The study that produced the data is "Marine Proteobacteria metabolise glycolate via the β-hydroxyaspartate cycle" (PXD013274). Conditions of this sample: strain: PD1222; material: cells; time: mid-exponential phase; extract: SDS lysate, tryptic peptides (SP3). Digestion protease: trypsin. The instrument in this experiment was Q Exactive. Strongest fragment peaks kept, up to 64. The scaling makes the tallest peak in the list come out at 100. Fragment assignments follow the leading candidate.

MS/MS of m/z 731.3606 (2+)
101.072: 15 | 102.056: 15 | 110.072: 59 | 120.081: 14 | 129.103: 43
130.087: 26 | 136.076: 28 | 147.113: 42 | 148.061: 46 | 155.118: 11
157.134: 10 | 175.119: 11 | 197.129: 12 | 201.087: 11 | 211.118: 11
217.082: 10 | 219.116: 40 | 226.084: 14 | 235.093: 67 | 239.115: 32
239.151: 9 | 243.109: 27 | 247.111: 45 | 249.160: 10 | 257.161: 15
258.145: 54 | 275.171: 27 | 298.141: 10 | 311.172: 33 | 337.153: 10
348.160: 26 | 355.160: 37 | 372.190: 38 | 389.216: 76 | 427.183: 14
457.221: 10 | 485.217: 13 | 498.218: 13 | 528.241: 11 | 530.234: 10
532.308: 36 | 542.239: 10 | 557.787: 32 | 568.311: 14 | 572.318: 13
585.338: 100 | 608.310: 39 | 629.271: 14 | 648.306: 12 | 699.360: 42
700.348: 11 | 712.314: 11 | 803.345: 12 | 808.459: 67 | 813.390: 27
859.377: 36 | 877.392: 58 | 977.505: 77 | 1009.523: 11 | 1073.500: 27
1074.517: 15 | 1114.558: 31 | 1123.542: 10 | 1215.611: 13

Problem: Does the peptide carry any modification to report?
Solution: Reportable modification: yes; oxidation on M1.

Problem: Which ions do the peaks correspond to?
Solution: 147.113 -> y1; 275.171 -> y2; 389.216 -> y3; 585.338 -> y5; 977.505 -> y9; 1114.558 -> y10; 557.787 -> y10^2+; 1215.611 -> y11; 608.310 -> y11^2+; 247.111 -> b2; 348.160 -> b3; 485.217 -> b4; 542.239 -> b5; 629.271 -> b6; 877.392 -> b8; 1073.500 -> b10; 129.103 -> y1-H2O; 130.087 -> y1-NH3; 257.161 -> y2-H2O; 258.145 -> y2-NH3; 372.190 -> y3-NH3; 568.311 -> y5-NH3; 712.314 -> b7-H2O; 813.390 -> b8-CH4SO; 859.377 -> b8-H2O; 219.116 -> a2; 457.221 -> a4; 699.360 -> precursor-CH4SO^2+; 197.129 -> PV internal; 211.118 -> TH-CO internal; 239.115 -> TH internal; 243.109 -> NQ internal; 311.172 -> PVN internal; 101.072 -> Q immonium; 110.072 -> H immonium; 120.081 -> F immonium

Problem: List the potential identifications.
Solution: M[Oxidation]VTHGSTFPVNQK [99%]